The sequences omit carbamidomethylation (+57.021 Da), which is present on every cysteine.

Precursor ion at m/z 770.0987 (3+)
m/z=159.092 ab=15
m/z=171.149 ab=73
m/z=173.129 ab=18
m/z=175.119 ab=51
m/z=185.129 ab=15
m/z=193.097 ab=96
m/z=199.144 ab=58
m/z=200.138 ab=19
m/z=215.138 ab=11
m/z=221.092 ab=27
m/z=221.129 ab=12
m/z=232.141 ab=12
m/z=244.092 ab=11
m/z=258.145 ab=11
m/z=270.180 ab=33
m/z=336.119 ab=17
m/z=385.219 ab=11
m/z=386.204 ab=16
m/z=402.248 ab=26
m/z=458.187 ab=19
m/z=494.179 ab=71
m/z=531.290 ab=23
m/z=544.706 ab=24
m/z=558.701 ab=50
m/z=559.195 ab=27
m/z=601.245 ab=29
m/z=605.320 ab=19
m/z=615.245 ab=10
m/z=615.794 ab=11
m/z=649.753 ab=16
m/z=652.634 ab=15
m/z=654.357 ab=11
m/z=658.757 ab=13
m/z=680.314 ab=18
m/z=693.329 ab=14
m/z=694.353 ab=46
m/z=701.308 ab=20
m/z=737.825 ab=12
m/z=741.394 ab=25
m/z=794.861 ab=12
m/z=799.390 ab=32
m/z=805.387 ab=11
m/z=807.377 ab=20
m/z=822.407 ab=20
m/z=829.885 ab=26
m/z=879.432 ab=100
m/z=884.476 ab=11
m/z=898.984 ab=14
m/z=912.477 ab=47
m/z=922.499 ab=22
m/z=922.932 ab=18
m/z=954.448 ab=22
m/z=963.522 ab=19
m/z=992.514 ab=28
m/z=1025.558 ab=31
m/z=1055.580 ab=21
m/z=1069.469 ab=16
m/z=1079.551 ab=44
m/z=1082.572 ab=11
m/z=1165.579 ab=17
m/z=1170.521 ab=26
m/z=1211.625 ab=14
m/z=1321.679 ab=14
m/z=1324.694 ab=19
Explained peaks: -
Interpretation: no confident match

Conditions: Taxon: Dreissena polymorpha. The protein sample was treated with trypsin for digestion. Analysis was carried out on Q Exactive HF.